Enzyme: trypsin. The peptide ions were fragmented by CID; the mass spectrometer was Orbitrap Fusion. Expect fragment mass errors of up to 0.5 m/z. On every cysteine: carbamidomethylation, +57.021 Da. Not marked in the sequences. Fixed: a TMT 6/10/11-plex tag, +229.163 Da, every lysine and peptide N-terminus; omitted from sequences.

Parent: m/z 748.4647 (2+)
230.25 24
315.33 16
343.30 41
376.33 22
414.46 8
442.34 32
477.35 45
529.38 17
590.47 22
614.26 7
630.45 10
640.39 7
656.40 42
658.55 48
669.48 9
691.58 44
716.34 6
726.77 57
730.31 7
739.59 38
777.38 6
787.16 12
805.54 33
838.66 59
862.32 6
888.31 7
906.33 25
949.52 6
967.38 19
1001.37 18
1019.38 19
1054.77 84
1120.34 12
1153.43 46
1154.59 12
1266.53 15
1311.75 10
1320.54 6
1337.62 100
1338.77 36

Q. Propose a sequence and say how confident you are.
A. LVSEFTITK
Posterior probability: 90%

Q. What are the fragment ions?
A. y7 (1054.77); y5 (838.66); b4 (658.55); y8 (1153.43); y2 (477.35); y4 (691.58); b1 (343.30); parent-H2O++ (739.59); b5 (805.54); b2 (442.34); b6 (906.33); y1 (376.33); y3 (590.47); y6 (967.38); b3 (529.38); a1 (315.33); y8 iso1 (1154.59); a4 (630.45); a2 (414.46); b6-H2O (888.31); b4-H2O (640.39); y6-H2O (949.52); a5 (777.38)

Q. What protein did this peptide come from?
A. Bile salt-activated lipase (CEL, P19835), residues 367 to 375.

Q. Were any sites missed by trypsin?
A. Count: 0.

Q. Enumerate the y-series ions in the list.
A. y1, y2, y3, y4, y5, y6, y7 and y8.

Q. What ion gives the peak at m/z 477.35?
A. The signal at m/z 477.35 is annotated y2: the last 2 residues (TK), charge 1+.